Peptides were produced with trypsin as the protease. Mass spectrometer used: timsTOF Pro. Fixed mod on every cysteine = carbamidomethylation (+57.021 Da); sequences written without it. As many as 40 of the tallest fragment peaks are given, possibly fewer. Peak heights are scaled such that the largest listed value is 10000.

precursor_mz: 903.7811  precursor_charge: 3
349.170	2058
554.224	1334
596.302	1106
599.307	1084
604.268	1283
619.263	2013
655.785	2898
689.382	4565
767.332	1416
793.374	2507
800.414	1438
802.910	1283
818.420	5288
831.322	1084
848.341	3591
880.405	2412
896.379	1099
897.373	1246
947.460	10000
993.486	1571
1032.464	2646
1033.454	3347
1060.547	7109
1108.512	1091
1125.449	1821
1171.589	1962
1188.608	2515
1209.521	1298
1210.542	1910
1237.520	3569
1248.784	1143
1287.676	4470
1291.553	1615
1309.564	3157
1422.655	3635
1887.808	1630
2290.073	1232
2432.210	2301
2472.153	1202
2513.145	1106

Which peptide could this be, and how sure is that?
* YNPQTYENDIALVQLEELNLSDK	firm

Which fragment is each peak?
349.170 = y3 | 689.382 = y6 | 818.420 = y7 | 947.460 = y8 | 1060.547 = y9 | 1188.608 = y10 | 1287.676 = y11 | 2432.210 = y21 | 604.268 = b5 | 767.332 = b6 | 896.379 = b7 | 1125.449 = b9 | 1309.564 = b11 | 1422.655 = b12 | 800.414 = y7-18 | 1171.589 = y10-17 | 1291.553 = b11-18